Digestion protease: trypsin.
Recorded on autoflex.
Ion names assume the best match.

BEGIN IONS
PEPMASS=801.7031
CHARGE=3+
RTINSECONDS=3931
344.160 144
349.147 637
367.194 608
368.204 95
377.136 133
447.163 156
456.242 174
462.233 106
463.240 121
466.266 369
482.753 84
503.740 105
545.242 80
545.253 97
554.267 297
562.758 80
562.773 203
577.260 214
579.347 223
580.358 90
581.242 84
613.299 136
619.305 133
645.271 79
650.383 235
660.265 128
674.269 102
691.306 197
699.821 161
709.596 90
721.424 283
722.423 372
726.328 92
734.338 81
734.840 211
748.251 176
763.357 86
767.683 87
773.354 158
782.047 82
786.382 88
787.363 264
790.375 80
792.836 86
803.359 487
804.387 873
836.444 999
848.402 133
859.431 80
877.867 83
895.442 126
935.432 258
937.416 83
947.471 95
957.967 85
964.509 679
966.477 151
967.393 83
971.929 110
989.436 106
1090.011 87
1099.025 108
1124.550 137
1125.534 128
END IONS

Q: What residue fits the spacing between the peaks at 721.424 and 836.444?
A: Observed difference: 115.020. Matching residue: aspartate (D). Residue mass: 115.027.

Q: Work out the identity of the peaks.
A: [(349.147, "b3"), (367.194, "y3"), (447.163, "internal GTC[Carbamidomethyl]Q"), (456.242, "internal IDNL"), (462.233, "b4"), (466.266, "y4"), (482.753, "y9^2"), (554.267, "y10-NH3^2"), (562.773, "y10^2"), (577.260, "b5"), (579.347, "y5"), (613.299, "y11^2"), (650.383, "y6"), (674.269, "b6-NH3"), (691.306, "b6"), (721.424, "y7"), (726.328, "y14-NH3^2"), (734.840, "y14^2"), (786.382, "b7-H2O"), (787.363, "b7-NH3"), (804.387, "b7"), (836.444, "y8"), (848.402, "y16-NH3^2"), (935.432, "b8"), (947.471, "y9-NH3"), (964.509, "y9"), (989.436, "b9-NH3"), (1124.550, "y10")]

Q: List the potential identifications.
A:
1) NAYIDNLMADGTC[Carbamidomethyl]QDAAIVGYK [very high]

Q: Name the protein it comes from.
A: Profilin-1 (PFN1, P07737), residues 5 to 26.

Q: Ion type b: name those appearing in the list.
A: b3, b4, b5, b6, b7 and b8.

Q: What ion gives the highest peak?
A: m/z 836.444 is assigned as y8, that is, the last 8 residues (DAAIVGYK), charge 1+.

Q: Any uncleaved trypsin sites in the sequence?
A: Zero.